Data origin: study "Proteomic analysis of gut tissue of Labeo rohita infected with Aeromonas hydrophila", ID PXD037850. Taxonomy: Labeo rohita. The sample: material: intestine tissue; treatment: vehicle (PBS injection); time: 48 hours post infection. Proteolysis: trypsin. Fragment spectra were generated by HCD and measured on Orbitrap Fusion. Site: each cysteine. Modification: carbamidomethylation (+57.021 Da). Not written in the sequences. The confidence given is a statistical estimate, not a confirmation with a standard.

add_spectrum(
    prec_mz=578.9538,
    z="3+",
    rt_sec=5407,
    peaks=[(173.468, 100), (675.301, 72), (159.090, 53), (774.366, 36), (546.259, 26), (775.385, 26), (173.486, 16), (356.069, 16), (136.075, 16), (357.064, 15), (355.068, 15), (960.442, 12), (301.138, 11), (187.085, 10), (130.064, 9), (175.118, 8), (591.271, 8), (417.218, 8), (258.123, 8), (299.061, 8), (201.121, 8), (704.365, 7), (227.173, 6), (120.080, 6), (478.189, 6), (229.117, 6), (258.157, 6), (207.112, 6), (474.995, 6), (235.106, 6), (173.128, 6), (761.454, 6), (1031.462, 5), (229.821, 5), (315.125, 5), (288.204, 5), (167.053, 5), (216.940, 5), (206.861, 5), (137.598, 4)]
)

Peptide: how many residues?
The peptide is 14 residues long.

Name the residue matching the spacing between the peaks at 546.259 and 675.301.
They sit 129.042 apart, and that matches glutamate (E) (residue mass 129.043).

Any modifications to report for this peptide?
The answer is no.

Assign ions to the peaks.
{"y1 +R": 175.118, "y3 +NQ": 417.218, "y4 +E": 546.259, "y5 +E": 675.301, "y6 +V": 774.366, "y7 +W": 960.442, "b2 +YA": 235.106, "b4 +QD": 478.189, "b5 +L": 591.271, "b6 +L": 704.365, "b7 +A": 775.385, "a2": 207.112, "int DL-CO": 201.121, "int LL": 227.173, "int DL": 229.117, "int AW": 258.123, "int AQD": 315.125, "imm(Y)": 136.075, "imm(W)": 159.090}

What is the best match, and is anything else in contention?
YAQDLLAWVEENQR
Probability correct: 0.99